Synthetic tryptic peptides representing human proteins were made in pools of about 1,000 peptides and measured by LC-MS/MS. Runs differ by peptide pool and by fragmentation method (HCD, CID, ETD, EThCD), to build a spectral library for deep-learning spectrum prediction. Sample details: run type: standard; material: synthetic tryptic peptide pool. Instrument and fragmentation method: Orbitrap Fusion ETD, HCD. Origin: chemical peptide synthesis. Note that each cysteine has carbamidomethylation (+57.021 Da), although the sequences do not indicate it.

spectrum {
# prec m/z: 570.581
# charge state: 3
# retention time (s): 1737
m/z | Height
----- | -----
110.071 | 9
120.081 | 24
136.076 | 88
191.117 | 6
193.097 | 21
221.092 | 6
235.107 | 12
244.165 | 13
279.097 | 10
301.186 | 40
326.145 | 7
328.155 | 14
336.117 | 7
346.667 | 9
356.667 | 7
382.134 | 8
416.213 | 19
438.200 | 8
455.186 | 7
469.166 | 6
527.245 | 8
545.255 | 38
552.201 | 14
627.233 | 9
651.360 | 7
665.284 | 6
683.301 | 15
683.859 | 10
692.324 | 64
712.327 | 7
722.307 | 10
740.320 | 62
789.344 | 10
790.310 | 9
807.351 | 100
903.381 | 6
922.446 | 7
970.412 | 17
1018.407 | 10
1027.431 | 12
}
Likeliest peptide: TSHEDIGYDFEDGPK
Match confidence: secure, 99%
Other candidates: n/a
Modifications: none; Formula: C74H104N18O29; Calculated monoisotopic mass: 1708.7217 Da; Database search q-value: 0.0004; Precursor neutral mass: 1708.721 Da
What each peak is: {"110.071": "imm H", "120.081": "imm F", "136.076": "imm Y", "193.097": "internal GY-CO", "221.092": "internal GY", "244.165": "y2", "279.097": "internal YD", "301.186": "y3", "326.145": "b3", "336.117": "internal GYD", "346.667": "y6++", "382.134": "internal HED", "416.213": "y4", "455.186": "b4", "469.166": "internal SHED", "527.245": "y5-H2O", "545.255": "y5", "552.201": "b5-H2O", "665.284": "b6-H2O", "683.301": "b6", "692.324": "y6", "712.327": "a7", "722.307": "b7-H2O", "740.320": "b7", "789.344": "y7-H2O", "807.351": "y7", "903.381": "b8", "970.412": "y8", "1018.407": "b9", "1027.431": "y9"}